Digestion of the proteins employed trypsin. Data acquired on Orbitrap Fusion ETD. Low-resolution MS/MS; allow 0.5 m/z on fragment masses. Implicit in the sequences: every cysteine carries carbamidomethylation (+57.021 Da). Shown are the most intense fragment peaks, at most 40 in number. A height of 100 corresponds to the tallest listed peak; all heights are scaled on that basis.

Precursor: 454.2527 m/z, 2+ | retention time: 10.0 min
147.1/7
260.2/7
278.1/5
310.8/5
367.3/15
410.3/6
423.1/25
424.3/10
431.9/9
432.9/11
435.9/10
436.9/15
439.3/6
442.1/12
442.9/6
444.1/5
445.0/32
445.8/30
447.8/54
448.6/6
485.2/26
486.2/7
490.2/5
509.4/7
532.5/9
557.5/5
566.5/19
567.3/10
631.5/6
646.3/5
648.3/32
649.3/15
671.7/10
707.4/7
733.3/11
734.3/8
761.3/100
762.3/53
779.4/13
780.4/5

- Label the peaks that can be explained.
  147.1,y1+ +K
260.2,y2+ +L
423.1,y3+ +Y
779.4,y6+ +RAE
485.2,b5+
648.3,b6+ +Y
761.3,b7+ +L
733.3,a7+
445.0,prec-H2O++
486.2,b5+ isotope
649.3,b6+ isotope
762.3,b7+ isotope
780.4,y6+ isotope

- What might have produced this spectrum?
  AGRAEYLK
Confidence: 0.95
Close rivals: nothing close

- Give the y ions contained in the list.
  y1, y2, y3 and y6.